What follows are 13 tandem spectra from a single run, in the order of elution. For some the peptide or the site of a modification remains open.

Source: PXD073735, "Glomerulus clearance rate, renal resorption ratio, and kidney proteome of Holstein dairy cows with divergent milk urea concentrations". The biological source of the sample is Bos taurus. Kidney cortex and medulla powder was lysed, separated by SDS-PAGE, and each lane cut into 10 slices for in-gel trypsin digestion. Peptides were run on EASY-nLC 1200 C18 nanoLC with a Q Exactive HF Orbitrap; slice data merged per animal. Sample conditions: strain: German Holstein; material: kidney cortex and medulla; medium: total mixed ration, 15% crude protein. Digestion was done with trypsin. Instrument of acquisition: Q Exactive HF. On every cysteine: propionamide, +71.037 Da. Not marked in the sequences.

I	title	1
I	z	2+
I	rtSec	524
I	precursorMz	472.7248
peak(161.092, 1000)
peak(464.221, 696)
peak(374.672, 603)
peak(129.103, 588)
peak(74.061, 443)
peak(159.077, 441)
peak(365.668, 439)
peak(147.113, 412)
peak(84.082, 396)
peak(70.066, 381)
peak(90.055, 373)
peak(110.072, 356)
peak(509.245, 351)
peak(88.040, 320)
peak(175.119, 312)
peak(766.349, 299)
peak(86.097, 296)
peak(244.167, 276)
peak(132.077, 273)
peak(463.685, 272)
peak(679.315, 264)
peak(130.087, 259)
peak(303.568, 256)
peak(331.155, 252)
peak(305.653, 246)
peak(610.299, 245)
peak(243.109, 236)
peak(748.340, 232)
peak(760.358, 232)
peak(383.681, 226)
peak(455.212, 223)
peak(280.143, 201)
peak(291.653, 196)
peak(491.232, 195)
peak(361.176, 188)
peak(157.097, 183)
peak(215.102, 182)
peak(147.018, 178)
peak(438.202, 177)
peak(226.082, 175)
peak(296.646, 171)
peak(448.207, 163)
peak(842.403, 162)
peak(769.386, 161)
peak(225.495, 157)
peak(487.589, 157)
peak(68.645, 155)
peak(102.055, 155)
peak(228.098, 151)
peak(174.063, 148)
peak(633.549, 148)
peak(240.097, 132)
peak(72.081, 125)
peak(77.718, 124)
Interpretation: AAHASATSSAA
Chance of being right: 99%
Calculated mass: 943.4359 Da
Mass error: -0.9 ppm
Bond coverage: 6 of 10
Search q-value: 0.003
Labelled peaks: 90.055 is y1, 161.092 is y2, 280.143 is b3, 438.202 is b5, 509.245 is b6, 610.299 is b7, 305.653 is b7++, 491.232 is b6-H2O, 296.646 is b7-H2O++, 679.315 is b8-H2O, 766.349 is b9-H2O, 383.681 is b9-H2O++, 464.221 is precursor-NH3++, 74.061 is immonium T, 110.072 is immonium H

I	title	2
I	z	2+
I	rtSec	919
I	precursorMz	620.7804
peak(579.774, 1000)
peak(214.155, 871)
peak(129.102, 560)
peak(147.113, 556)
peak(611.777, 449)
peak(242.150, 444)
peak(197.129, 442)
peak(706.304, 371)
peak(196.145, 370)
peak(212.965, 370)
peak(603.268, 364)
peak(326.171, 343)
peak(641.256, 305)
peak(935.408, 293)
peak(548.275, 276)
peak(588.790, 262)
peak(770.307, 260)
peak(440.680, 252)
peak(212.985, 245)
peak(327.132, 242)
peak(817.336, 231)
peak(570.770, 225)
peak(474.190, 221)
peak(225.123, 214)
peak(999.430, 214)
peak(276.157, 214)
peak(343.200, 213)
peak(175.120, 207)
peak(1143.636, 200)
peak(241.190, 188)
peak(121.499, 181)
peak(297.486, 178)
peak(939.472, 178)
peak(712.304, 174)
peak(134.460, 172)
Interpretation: QLTQEM(ox)M(ox)AEK
Chance of being right: 99%
Calculated mass: 1239.5475 Da
Mass error: -1.0 ppm
Bond coverage: 6 of 9
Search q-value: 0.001
Labelled peaks: 147.113 is y1, 276.157 is y2, 641.256 is y5, 770.307 is y6, 999.430 is y8, 242.150 is b2, 343.200 is b3, 129.102 is y1-H2O, 706.304 is y6-CH4SO, 440.680 is y7-H2O++, 225.123 is b2-NH3, 326.171 is b3-NH3, 214.155 is a2, 611.777 is precursor-H2O++

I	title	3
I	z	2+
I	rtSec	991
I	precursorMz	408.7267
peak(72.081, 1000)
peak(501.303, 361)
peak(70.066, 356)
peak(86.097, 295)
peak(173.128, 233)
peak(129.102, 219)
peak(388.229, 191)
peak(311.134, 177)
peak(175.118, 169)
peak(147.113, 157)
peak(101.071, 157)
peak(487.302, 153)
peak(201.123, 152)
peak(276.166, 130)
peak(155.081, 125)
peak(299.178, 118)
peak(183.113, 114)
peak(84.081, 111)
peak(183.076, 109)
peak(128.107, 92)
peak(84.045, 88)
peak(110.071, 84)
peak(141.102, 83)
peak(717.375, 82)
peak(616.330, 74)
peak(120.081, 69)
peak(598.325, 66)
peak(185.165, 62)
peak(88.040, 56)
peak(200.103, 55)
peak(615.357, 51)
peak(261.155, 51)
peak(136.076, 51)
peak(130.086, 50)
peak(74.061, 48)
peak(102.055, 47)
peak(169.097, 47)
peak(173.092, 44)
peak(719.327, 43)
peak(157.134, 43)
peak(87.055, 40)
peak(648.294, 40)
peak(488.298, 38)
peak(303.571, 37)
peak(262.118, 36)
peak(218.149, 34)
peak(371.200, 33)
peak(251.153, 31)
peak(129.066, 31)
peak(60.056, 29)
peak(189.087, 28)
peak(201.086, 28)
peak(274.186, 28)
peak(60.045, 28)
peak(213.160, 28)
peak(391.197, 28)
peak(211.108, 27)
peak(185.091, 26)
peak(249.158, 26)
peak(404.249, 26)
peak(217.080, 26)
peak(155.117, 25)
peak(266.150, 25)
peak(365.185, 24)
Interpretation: VTDPSVAK
Chance of being right: 99%
Calculated mass: 815.4389 Da
Mass error: -0.0 ppm
Bond coverage: 6 of 7
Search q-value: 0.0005
Labelled peaks: 147.113 is y1, 218.149 is y2, 404.249 is y4, 501.303 is y5, 251.153 is y5++, 616.330 is y6, 717.375 is y7, 201.123 is b2, 129.102 is y1-H2O, 130.086 is y1-NH3, 183.113 is b2-H2O, 173.128 is a2, 185.091 is int. PS, 189.087 is int. TD-CO, 217.080 is int. TD, 60.045 is immonium S, 70.066 is immonium P, 72.081 is immonium V, 74.061 is immonium T, 84.081 is immonium K-NH3, 88.040 is immonium D

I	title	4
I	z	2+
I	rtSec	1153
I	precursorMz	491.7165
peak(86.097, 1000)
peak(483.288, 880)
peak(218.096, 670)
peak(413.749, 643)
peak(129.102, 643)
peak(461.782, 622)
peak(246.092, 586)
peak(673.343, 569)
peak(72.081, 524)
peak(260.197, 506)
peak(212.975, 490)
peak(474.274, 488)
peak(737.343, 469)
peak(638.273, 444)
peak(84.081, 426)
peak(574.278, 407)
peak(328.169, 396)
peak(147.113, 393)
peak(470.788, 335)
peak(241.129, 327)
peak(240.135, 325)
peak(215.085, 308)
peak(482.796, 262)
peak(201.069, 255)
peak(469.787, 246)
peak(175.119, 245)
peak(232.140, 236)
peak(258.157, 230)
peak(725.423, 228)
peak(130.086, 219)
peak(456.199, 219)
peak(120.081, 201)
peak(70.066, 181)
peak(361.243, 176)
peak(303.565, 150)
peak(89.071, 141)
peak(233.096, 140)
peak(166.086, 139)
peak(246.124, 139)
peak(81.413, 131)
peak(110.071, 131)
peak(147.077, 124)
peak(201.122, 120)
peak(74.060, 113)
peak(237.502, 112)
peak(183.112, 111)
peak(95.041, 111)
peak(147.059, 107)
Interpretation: ACVMM(ox)QGR
Chance of being right: 60%
Lower-ranked matches: ACVM(ox)MQGR - 40%
Localization is not certain.
Labelled peaks under the best match: 175.119 is y1, 232.140 is y2, 638.273 is y5, 737.343 is y6, 456.199 is y7++, 246.092 is b2, 574.278 is y5-CH4SO, 673.343 is y6-CH4SO, 218.096 is a2, 72.081 is immonium V

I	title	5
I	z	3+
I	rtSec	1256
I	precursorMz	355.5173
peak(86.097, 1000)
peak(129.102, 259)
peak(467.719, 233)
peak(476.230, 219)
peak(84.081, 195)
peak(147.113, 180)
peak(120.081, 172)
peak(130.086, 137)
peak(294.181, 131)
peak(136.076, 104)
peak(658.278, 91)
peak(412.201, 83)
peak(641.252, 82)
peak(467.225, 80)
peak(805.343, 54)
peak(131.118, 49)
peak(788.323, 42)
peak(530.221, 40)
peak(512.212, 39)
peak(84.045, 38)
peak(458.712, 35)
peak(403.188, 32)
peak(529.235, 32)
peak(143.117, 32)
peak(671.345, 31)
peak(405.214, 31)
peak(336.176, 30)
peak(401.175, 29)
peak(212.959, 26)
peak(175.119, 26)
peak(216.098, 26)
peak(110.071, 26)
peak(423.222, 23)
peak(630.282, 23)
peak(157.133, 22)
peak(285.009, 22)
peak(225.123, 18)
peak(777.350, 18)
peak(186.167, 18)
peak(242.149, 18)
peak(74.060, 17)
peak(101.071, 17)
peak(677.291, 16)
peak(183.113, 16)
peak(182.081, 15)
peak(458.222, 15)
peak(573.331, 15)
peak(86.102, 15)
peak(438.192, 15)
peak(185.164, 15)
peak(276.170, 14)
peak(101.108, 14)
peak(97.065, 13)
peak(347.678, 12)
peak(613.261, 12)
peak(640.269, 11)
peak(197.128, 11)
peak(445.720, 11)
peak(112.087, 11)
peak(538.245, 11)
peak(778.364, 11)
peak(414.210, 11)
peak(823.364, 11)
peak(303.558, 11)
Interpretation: IQERDEFK
Chance of being right: 99%
Calculated mass: 1063.5298 Da
Mass error: +0.2 ppm
Bond coverage: 7 of 7
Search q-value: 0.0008
Labelled peaks: 147.113 is y1, 74.060 is y1++, 294.181 is y2, 423.222 is y3, 538.245 is y4, 347.678 is y5++, 412.201 is y6++, 476.230 is y7++, 242.149 is b2, 129.102 is y1-H2O, 130.086 is y1-NH3, 276.170 is y2-H2O, 405.214 is y3-H2O, 403.188 is y6-H2O++, 467.225 is y7-H2O++, 467.719 is y7-NH3++, 225.123 is b2-NH3, 401.175 is int. ERD, 414.210 is int. QER, 529.235 is int. QERD, 530.221 is int. ERDE, 84.045 is immonium E-H2O, 84.081 is immonium K-NH3, 86.097 is immonium L/I, 101.071 is immonium Q, 101.108 is immonium K, 112.087 is immonium R-NH3, 120.081 is immonium F

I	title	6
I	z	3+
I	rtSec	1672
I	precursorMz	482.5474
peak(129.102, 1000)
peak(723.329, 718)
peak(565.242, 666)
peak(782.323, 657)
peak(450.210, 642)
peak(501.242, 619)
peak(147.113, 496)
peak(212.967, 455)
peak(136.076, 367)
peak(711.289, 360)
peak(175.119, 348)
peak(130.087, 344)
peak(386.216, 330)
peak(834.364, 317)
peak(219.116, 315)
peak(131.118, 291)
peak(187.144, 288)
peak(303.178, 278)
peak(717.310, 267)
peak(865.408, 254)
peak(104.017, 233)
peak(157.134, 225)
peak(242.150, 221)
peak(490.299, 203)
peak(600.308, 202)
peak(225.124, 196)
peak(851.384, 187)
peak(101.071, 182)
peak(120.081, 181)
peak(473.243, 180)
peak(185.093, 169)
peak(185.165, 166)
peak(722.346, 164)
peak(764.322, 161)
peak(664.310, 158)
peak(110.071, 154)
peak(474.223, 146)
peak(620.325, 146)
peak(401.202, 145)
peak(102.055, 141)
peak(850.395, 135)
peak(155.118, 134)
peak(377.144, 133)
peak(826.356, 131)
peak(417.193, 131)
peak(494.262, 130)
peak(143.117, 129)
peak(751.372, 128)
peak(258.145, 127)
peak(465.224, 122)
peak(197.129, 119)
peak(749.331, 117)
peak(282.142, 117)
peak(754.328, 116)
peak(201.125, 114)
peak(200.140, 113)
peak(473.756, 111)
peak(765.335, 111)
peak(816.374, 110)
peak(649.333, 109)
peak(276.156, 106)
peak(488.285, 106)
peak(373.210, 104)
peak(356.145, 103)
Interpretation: CGHGLDGAVDM(ox)GAR
Chance of being right: 90%
Calculated mass: 1444.6187 Da
Mass error: +1.1 ppm
Bond coverage: 6 of 13
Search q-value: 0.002
Labelled peaks: 175.119 is y1, 303.178 is y3, 450.210 is y4, 565.242 is y5, 664.310 is y6, 711.289 is b7, 356.145 is b7++, 782.323 is b8, 386.216 is y4-CH4SO, 501.242 is y5-CH4SO, 600.308 is y6-CH4SO, 764.322 is b8-H2O, 754.328 is a8, 110.071 is immonium H

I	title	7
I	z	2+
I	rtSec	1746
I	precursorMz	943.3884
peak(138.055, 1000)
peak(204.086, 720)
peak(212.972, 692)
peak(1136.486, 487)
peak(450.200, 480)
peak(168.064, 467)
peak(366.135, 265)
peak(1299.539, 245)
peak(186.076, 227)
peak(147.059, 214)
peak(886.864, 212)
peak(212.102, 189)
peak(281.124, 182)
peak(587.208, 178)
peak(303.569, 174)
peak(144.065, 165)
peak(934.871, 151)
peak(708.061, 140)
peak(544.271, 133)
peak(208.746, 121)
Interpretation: NPSNCYGEESNAVCEK
Chance of being right: 90%
Calculated mass: 1884.7618 Da
Mass error: +0.2 ppm
Bond coverage: 4 of 15
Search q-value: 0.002
Labelled peaks: 450.200 is y3, 1136.486 is y10, 1299.539 is y11, 212.102 is b2, 281.124 is b3-H2O, 934.871 is precursor-NH3++

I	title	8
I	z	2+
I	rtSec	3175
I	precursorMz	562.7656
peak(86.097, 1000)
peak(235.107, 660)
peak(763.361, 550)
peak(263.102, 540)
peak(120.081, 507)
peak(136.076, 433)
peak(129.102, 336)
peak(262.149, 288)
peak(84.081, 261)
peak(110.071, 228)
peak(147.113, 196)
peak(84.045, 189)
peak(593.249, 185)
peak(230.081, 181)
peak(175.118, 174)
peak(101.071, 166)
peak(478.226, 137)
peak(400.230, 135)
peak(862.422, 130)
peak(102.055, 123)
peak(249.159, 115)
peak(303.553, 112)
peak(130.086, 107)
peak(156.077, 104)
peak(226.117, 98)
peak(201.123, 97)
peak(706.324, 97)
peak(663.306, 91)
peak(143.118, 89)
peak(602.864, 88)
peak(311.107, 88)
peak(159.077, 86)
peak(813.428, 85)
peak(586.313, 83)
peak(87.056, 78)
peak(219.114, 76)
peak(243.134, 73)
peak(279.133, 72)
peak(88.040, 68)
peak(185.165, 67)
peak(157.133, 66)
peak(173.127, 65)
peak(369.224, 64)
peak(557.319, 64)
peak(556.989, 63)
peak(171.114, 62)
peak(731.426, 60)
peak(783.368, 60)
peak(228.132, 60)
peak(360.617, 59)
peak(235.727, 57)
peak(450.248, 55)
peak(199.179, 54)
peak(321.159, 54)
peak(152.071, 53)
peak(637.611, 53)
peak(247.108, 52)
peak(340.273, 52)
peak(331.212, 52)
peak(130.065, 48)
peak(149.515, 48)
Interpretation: DFVGLDTDSR
Chance of being right: 99%
Calculated mass: 1123.5146 Da
Mass error: +1.8 ppm
Bond coverage: 7 of 9
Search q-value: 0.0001
Labelled peaks: 175.118 is y1, 262.149 is y2, 478.226 is y4, 593.249 is y5, 706.324 is y6, 763.361 is y7, 862.422 is y8, 263.102 is b2, 88.040 is a1, 235.107 is a2, 143.118 is int. GL-CO, 171.114 is int. GL, 86.097 is immonium L/I, 120.081 is immonium F

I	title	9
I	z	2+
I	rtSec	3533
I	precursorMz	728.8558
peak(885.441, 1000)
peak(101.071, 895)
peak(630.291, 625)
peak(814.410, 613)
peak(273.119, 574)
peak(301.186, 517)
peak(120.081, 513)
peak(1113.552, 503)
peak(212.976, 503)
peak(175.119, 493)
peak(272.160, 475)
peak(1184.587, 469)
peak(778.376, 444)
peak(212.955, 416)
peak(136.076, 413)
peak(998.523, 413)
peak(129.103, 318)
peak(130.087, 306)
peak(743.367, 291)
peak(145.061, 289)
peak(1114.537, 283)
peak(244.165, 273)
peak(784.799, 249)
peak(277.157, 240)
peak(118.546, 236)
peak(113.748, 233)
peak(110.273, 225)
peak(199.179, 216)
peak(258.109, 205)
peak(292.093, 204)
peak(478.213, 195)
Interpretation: SGQADLAAIYYER
Chance of being right: 99%
Calculated mass: 1455.6994 Da
Mass error: -1.6 ppm
Bond coverage: 9 of 12
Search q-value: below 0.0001
Labelled peaks: 175.119 is y1, 630.291 is y4, 743.367 is y5, 814.410 is y6, 885.441 is y7, 998.523 is y8, 1113.552 is y9, 1184.587 is y10, 145.061 is b2, 273.119 is b3, 101.071 is immonium Q, 136.076 is immonium Y

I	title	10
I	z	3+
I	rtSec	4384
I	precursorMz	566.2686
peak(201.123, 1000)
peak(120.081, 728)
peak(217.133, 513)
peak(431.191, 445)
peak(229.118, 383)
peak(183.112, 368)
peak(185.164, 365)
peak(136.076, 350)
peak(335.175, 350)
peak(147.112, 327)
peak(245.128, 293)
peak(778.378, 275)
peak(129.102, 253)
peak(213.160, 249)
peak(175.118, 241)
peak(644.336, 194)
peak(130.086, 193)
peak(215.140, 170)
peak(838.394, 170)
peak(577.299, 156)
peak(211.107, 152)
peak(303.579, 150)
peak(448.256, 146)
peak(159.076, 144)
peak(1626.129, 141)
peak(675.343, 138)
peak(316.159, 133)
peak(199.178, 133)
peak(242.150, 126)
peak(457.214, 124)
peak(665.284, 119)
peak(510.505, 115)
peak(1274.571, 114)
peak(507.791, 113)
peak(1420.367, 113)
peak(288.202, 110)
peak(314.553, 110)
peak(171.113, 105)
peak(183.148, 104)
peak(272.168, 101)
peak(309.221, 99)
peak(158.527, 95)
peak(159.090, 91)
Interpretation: EVPFADLSNM(ox)EIGMK
Chance of being right: 90%
Calculated mass: 1695.7848 Da
Mass error: -0.5 ppm
Bond coverage: 5 of 14
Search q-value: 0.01
Labelled peaks: 147.112 is y1, 335.175 is y3, 448.256 is y4, 577.299 is y5, 229.118 is b2, 129.102 is y1-H2O, 130.086 is y1-NH3, 211.107 is b2-H2O, 201.123 is a2, 431.191 is int. PFAD, 120.081 is immonium F

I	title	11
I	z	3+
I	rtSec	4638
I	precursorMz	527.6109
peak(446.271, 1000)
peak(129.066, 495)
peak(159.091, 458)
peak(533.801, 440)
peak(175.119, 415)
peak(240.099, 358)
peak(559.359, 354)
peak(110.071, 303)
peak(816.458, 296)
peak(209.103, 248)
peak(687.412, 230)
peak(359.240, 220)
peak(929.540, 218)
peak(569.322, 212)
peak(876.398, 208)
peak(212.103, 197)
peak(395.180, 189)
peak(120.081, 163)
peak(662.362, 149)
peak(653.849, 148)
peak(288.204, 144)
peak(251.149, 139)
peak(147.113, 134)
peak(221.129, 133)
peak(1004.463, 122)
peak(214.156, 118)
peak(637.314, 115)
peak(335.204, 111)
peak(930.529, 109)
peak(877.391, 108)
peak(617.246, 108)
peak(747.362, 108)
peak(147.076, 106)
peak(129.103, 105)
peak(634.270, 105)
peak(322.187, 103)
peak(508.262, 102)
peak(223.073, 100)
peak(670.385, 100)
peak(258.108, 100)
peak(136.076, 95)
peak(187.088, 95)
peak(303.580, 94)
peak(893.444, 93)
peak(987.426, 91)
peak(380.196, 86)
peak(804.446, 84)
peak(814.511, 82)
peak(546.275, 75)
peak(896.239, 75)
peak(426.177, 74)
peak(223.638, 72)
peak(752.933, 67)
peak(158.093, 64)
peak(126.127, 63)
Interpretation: EQWAHLEQLSAIR
Chance of being right: 99%
Calculated mass: 1579.8107 Da
Mass error: +0.1 ppm
Bond coverage: 11 of 12
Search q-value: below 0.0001
Labelled peaks: 175.119 is y1, 288.204 is y2, 359.240 is y3, 446.271 is y4, 223.638 is y4++, 559.359 is y5, 687.412 is y6, 816.458 is y7, 929.540 is y8, 533.801 is y9++, 569.322 is y10++, 662.362 is y11++, 258.108 is b2, 158.093 is y1-NH3, 670.385 is y6-NH3, 335.204 is y6-H2O++, 653.849 is y11-NH3++, 240.099 is b2-H2O, 426.177 is b3-H2O, 634.270 is b5-H2O, 747.362 is b6-H2O, 876.398 is b7-H2O, 877.391 is b7-NH3, 1004.463 is b8-H2O, 209.103 is int. AH, 251.149 is int. HL, 322.187 is int. AHL, 395.180 is int. WAH, 110.071 is immonium H, 159.091 is immonium W

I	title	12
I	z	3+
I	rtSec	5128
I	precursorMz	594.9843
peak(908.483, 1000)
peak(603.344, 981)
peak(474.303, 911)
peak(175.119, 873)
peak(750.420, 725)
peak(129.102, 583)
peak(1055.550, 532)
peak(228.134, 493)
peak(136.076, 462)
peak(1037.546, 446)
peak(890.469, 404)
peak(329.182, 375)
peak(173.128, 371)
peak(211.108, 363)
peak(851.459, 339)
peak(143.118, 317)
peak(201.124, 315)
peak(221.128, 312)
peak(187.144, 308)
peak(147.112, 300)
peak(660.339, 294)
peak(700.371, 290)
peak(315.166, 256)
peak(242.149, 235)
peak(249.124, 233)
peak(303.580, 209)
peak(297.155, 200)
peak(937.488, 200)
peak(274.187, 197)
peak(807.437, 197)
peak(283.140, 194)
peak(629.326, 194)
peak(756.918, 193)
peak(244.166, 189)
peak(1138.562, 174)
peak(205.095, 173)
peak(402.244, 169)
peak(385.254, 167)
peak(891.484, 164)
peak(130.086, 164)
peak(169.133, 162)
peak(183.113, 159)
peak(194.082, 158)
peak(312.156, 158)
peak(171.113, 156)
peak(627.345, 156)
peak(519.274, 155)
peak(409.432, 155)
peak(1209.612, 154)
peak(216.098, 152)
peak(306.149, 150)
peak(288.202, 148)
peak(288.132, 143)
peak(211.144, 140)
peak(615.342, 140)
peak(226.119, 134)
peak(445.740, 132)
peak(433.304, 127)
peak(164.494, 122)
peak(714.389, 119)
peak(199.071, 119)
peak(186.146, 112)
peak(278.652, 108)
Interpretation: VQSLQATFGTFESLVR
Chance of being right: 99%
Calculated mass: 1781.9312 Da
Mass error: -0.1 ppm
Bond coverage: 11 of 15
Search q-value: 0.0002
Labelled peaks: 175.119 is y1, 274.187 is y2, 474.303 is y4, 603.344 is y5, 750.420 is y6, 851.459 is y7, 908.483 is y8, 1055.550 is y9, 228.134 is b2, 315.166 is b3, 627.345 is b6, 890.469 is y8-H2O, 445.740 is y8-H2O++, 1037.546 is y9-H2O, 519.274 is y9-H2O++, 211.108 is b2-NH3, 297.155 is b3-H2O, 173.128 is int. SL-CO, 183.113 is int. SL-H2O, 201.124 is int. SL, 205.095 is int. FG, 216.098 is int. QS, 221.128 is int. TF-CO, 242.149 is int. LQ, 249.124 is int. TF, 329.182 is int. QSL

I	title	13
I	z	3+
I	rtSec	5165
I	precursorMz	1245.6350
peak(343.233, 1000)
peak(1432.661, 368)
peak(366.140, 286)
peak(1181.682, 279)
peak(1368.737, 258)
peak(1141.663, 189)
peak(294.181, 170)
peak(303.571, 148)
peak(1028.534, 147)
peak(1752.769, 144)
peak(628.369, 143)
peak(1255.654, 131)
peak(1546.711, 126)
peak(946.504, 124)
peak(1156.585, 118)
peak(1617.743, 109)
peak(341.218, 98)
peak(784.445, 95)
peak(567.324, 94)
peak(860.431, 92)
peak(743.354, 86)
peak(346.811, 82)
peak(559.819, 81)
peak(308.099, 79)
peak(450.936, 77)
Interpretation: YTLNDTGLLGDDVEYTPLTVSVIVQDEGVDAVPVK
Chance of being right: 60%
Labelled peaks: 343.233 is y3, 628.369 is y6, 1028.534 is y10, 1156.585 is y11, 1255.654 is y12, 1368.737 is y13, 341.218 is int. IVQ